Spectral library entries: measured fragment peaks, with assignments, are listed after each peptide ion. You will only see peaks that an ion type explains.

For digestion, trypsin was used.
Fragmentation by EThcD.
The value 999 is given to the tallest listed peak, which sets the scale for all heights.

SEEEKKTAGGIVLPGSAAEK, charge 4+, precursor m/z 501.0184
1. mz=189.087 relInt=78 label=a2
2. mz=217.082 relInt=210 label=b2
3. mz=321.167 relInt=73 label=y7-H2O++
4. mz=330.171 relInt=999 label=y7++
5. mz=346.124 relInt=64 label=b3
6. mz=363.150 relInt=132 label=c3
7. mz=402.211 relInt=227 label=z4
8. mz=418.229 relInt=160 label=y4
9. mz=448.245 relInt=441 label=b13+++
10. mz=489.244 relInt=150 label=z5
11. mz=492.192 relInt=182 label=c4
12. mz=496.764 relInt=80 label=precursor-NH3++++
13. mz=517.760 relInt=75 label=c10++
14. mz=574.301 relInt=194 label=c11++
15. mz=615.321 relInt=647 label=b12++
16. mz=620.286 relInt=133 label=c5
17. mz=623.835 relInt=327 label=c12++
18. mz=633.340 relInt=125 label=z19+++
19. mz=671.863 relInt=901 label=b13++
20. mz=691.890 relInt=131 label=z15++
21. mz=692.392 relInt=147 label=z15++ iso1
22. mz=748.381 relInt=80 label=c6
23. mz=755.938 relInt=267 label=z16++
24. mz=756.398 relInt=177 label=z8
25. mz=757.412 relInt=276 label=c15++
26. mz=757.914 relInt=321 label=c15++ iso1
27. mz=763.948 relInt=240 label=y16++
28. mz=800.930 relInt=382 label=c16++
29. mz=820.459 relInt=337 label=z17++
30. mz=849.431 relInt=114 label=c7
31. mz=855.468 relInt=154 label=z9
32. mz=871.968 relInt=186 label=c18++
33. mz=884.980 relInt=517 label=z18++
34. mz=920.467 relInt=132 label=c8
35. mz=936.485 relInt=311 label=c19++
36. mz=968.553 relInt=82 label=z10
Chance of being right: 99%

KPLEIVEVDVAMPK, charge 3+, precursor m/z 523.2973
1. mz=243.181 relInt=169 label=c2
2. mz=244.165 relInt=632 label=y2
3. mz=330.673 relInt=140 label=y6++
4. mz=340.720 relInt=270 label=b6++
5. mz=356.265 relInt=443 label=c3
6. mz=375.206 relInt=621 label=y3
7. mz=380.207 relInt=310 label=y7++
8. mz=405.242 relInt=462 label=b7++
9. mz=444.728 relInt=171 label=y8++
10. mz=446.243 relInt=442 label=y4
11. mz=454.776 relInt=554 label=b8++
12. mz=485.308 relInt=395 label=c4
13. mz=512.289 relInt=349 label=b9++
14. mz=517.293 relInt=166 label=precursor-H2O+++
15. mz=517.627 relInt=214 label=precursor-H2O+++ iso1
16. mz=529.292 relInt=538 label=z5
17. mz=545.312 relInt=376 label=y5
18. mz=561.823 relInt=459 label=b10++
19. mz=581.365 relInt=223 label=b5
20. mz=597.342 relInt=580 label=b11++
21. mz=598.392 relInt=214 label=c5
22. mz=660.338 relInt=812 label=y6
23. mz=662.862 relInt=319 label=b12++
24. mz=680.433 relInt=275 label=b6
25. mz=697.460 relInt=212 label=c6
26. mz=719.901 relInt=242 label=c13++
27. mz=743.387 relInt=371 label=z7
28. mz=809.475 relInt=393 label=b7
29. mz=826.502 relInt=516 label=c7
30. mz=872.430 relInt=216 label=z8
31. mz=888.448 relInt=390 label=y8
32. mz=925.570 relInt=649 label=c8
33. mz=971.498 relInt=195 label=z9
34. mz=1040.597 relInt=999 label=c9
35. mz=1084.581 relInt=311 label=z10
36. mz=1100.599 relInt=167 label=y10
37. mz=1210.701 relInt=322 label=c11
38. mz=1213.623 relInt=441 label=z11
39. mz=1326.706 relInt=311 label=z12
Chance of being right: 99%